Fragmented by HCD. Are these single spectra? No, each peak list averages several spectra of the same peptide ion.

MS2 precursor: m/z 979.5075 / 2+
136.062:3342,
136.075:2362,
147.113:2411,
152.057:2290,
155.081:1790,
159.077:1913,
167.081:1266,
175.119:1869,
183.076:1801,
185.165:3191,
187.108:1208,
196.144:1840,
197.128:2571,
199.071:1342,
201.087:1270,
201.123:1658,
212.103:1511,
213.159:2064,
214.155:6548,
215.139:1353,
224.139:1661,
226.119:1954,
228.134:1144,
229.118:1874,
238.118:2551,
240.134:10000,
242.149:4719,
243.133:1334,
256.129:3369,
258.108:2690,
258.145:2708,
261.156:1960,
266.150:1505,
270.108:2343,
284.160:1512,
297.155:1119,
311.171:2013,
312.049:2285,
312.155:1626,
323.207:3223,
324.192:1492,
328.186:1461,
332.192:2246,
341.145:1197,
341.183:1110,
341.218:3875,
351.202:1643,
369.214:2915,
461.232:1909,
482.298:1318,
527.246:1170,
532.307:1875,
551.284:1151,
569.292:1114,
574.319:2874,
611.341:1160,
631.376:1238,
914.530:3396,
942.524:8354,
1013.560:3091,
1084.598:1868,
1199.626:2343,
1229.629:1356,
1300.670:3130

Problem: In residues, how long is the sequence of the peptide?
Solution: A total of 20 residues.

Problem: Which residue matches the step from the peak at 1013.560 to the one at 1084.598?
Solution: The residue mass of alanine (A) is 71.037, which matches the gap of 71.038.

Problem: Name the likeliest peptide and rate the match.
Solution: ASVIDTATN[+0.9840]AAPGTILEANK
ID confidence: very strong, 99%

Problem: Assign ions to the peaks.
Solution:
ion	m/z
b3-H2O	240.134
y9	942.524
internal-PGT	256.129
y13	1300.670
y10	1013.560
internal-PGTI	369.214
y5	574.319
b3	258.145
internal-N[+0.9840]AA	258.108
internal-PGT-H2O	238.118
y1	147.113
y12	1199.626
y3	332.192
y2	261.156
internal-APG	226.119
b2	159.077
y4	461.232
y11	1084.598
internal-VID	328.186
internal-PGTIL	482.298
internal-PGTILE	611.341
internal-AAPG	297.155
b6-H2O	569.292

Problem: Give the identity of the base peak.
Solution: The peak at m/z 240.134 is the ion b3-H2O, which here means the first 3 residues (ASV), charge 1+ after loss of water.